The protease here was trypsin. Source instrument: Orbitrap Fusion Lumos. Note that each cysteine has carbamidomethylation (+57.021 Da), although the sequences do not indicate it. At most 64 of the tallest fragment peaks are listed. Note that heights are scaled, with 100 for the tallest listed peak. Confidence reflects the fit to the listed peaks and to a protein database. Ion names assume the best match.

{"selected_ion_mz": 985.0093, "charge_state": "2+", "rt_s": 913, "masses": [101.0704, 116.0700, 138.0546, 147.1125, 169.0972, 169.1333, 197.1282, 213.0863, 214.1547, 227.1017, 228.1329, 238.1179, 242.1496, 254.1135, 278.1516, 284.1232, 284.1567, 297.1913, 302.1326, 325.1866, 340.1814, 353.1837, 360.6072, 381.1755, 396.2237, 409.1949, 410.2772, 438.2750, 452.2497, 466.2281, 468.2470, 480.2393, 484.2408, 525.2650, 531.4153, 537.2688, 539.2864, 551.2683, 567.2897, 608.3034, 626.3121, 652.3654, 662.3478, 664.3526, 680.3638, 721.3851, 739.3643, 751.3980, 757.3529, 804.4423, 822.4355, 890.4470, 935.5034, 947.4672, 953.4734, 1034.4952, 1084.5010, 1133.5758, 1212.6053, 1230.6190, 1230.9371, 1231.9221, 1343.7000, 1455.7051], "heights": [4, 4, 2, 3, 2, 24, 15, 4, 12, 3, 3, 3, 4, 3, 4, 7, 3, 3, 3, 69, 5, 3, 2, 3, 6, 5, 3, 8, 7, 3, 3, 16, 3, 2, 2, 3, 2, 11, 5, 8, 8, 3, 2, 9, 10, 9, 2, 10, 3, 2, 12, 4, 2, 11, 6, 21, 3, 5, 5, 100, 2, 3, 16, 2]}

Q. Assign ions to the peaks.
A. 147.1125 y1 +K, 278.1516 y2 +M, 409.1949 y3 +M, 480.2393 y4 +A, 551.2683 y5 +A, 664.3526 y6 +L, 890.4470 y8 +PE, 947.4672 y9 +G, 1034.4952 y10 +S, 1133.5758 y11 +V, 567.2897 y11(2+), 1230.6190 y12 +P, 1343.7000 y13 +L, 302.1326 b3 +ETA, 626.3121 b6 +PVQ, 935.5034 b9 +LPV, 1212.6053 y12-18, 213.0863 b2-18, 284.1232 b3-18, 381.1755 b4-18, 608.3034 b6-18, 721.3851 b7-18, 169.0972 int. AP, 169.1333 int. PV-28, 197.1282 int. PV, 214.1547 int. QL-28, 227.1017 int. PE, 228.1329 int. VQ, 242.1496 int. QL, 325.1866 int. PVQ, 396.2237 int. APVQ, 101.0704 imm(Q)

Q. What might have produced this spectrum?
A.
1. ETAPVQLPVSGPELAAMMK - confident